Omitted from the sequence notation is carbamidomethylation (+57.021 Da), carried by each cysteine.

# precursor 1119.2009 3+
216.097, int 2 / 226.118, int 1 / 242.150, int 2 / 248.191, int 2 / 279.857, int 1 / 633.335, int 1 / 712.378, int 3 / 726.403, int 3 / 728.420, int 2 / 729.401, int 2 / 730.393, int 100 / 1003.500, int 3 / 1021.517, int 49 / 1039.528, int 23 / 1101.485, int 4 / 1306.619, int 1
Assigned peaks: 1306.619 is y11; 216.097 is b2
Sequence: SQSDDGPIMWVR[Label:13C(6)]PGEQM[Oxidation]IPTADMPK[Label:2H(4)]S[Phospho]PFK[Label:2H(4)]
Probability correct: 0.25
Also possible: SQSDDGPIM[Oxidation]WVR[Label:13C(6)]PGEQMIPTADMPK[Label:2H(4)]S[Phospho]PFK[Label:2H(4)], probability 0.25; SQSDDGPIMWVR[Label:13C(6)]PGEQMIPTADM[Oxidation]PK[Label:2H(4)]S[Phospho]PFK[Label:2H(4)], probability 0.05; other, probability 0.45
Too few site-determining ions to place the modification firmly.
Measured neutral mass: 3354.581 Da

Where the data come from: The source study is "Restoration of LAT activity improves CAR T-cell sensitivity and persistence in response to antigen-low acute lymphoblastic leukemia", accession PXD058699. The biological source of the sample is Homo sapiens. Sample conditions: strain: Jurkat (CD22BBz CAR clone) co-incubated with NALM6; material: cells; time: 15 min co-incubation; extract: phosphopeptides (TiO2 and Fe-NTA enrichment); fraction: high pH fraction 6. The proteins underwent trypsin digestion. Fragment spectra were generated by HCD and measured on Q Exactive HF-X.